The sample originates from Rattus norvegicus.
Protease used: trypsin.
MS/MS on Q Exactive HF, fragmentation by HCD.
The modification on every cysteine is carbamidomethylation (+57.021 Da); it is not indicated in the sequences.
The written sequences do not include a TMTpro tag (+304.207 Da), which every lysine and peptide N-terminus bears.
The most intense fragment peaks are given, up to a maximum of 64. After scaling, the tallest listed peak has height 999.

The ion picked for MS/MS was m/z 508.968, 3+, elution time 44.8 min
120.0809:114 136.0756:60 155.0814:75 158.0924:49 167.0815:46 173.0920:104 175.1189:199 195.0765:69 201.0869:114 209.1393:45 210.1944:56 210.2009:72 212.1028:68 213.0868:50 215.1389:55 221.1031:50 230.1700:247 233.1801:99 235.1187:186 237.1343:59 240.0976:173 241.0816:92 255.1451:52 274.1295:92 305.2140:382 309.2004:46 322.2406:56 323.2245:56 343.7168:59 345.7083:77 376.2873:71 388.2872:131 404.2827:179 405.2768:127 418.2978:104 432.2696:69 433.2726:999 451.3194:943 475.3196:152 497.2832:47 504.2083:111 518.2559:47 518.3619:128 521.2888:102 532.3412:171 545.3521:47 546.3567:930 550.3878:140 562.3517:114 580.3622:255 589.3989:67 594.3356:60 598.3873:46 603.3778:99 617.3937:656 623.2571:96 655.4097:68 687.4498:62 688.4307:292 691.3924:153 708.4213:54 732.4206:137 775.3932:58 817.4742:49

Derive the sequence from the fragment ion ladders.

The neutral mass calculated from the precursor m/z 508.968 and charge 3+ is 1523.882 Da.

y ions, from the C-terminus, starting at water plus a proton (19.018):
y1 451.3194: +432.3016 = K(+304.21)
y2 580.3622: +129.0428 = E
y3 708.4213: +128.0591 = Q
From the last y ion to the intact peptide (MH+): 816.47 = an unassigned stretch

b ladder as read from the N-terminus, with a proton (1.007) as the base:
b1 433.2726: +432.2653 = Q with the terminal +304.21
b2 546.3567: +113.0841 = L/I
b3 617.3937: +71.0370 = A
b4 688.4307: +71.0370 = A
b5 817.4742: +129.0435 = E
Delta (MH+ - H2O - last b): 689.40 = an unassigned stretch

QLAAEQEK, calculated mass 1523.880 Da, is the peptide that was matched. Telling L from I takes more than these masses.

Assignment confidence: 0.99
Assignments:
- y1, 451.3194
- y2, 580.3622
- y3, 708.4213
- b1, 433.2726
- b2, 546.3567
- b3, 617.3937
- b4, 688.4307
- b5, 817.4742
- y2-H2O, 562.3517
- y3-NH3, 691.3924
- y3-H2O²⁺, 345.7083
- a1, 405.2768
- a2, 518.3619
- a3, 589.3989
- int AE-CO, 173.0920
- int AE, 201.0869
- whole tag, 305.2140